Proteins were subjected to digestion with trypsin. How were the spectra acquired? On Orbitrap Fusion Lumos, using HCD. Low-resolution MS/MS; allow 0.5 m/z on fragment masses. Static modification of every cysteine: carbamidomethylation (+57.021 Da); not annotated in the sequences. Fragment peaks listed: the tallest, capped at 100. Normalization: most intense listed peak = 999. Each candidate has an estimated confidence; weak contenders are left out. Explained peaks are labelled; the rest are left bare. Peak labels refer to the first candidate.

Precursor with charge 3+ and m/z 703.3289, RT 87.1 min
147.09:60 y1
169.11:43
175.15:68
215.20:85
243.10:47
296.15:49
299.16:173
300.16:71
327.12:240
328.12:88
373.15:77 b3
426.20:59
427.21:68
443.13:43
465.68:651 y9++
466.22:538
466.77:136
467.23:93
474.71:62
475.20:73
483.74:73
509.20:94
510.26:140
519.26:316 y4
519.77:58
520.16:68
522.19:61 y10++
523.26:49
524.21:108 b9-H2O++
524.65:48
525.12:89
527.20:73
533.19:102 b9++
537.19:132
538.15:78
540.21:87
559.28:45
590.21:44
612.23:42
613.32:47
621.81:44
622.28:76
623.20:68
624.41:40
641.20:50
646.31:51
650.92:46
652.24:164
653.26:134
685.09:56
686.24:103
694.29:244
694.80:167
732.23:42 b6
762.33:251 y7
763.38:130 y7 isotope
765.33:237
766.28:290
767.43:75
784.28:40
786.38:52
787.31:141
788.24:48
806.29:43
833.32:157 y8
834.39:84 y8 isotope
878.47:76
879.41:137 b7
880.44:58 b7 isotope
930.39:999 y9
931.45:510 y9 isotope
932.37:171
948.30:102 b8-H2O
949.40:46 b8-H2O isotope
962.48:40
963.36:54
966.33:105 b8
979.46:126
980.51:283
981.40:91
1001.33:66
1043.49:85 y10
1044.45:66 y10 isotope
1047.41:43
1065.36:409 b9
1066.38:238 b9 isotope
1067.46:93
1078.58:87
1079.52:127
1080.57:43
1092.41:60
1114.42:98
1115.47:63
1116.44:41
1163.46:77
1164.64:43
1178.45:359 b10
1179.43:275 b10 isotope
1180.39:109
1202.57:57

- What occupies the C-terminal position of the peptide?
  Lysine (K)

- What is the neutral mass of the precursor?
  2106.965 Da; that is (m/z − 1.00728) times 3.

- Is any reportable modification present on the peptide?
  Yes, list oxidation on M5 and oxidation on M7.

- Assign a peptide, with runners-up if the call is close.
  KDEPM(ox)DM(ox)SVIPAGGEPFQK (99%)